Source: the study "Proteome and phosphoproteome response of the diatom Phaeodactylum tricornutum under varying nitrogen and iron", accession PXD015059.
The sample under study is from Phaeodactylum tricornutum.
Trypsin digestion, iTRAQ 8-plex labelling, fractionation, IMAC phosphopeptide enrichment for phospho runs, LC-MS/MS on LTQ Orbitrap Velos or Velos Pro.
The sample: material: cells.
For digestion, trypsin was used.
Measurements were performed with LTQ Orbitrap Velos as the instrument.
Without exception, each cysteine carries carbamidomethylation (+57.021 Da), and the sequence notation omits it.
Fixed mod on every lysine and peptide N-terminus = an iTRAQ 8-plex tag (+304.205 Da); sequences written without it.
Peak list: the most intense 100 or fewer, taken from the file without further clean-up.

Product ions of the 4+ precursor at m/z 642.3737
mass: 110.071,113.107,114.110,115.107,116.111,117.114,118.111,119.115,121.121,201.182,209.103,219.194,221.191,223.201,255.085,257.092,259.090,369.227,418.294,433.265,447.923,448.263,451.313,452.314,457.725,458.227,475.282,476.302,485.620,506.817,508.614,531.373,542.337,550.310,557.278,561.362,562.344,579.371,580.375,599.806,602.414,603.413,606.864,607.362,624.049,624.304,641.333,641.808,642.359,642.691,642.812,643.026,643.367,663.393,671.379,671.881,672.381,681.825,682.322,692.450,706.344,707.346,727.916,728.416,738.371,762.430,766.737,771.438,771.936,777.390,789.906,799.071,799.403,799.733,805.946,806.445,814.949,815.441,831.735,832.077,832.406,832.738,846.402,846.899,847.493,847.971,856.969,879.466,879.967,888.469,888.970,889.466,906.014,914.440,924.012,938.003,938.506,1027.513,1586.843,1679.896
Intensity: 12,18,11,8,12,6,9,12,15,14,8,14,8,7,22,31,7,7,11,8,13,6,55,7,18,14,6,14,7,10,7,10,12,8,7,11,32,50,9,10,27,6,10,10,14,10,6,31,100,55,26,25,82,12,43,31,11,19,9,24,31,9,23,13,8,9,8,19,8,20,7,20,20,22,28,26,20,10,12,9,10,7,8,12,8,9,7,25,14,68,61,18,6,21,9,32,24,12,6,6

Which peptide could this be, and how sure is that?
QFKAEEISSM(ox)VLQK 99%

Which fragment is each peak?
113.107 reporter
114.110 reporter
115.107 reporter
116.111 reporter
117.114 reporter
118.111 reporter
119.115 reporter
121.121 reporter
259.090 internal EE
433.265 b1
451.313 y1
452.314 y1 M+1
506.817 b3++
542.337 b4++
561.362 y2-H2O
562.344 y2-NH3
579.371 y2
580.375 y2 M+1
606.864 b5++
607.362 b5++ M+1
671.379 b6++
671.881 b6++ M+1
672.381 b6++ M+2
692.450 y3
727.916 b7++
728.416 b7++ M+1
762.430 b8-H2O++
771.438 b8++
771.936 b8++ M+1
805.946 b9-H2O++
806.445 b9-H2O++ M+1
814.949 b9++
879.466 b10-H2O++
879.967 b10-H2O++ M+1
888.469 b10++
888.970 b10++ M+1
889.466 b10++ M+2
938.003 b11++
938.506 b11++ M+1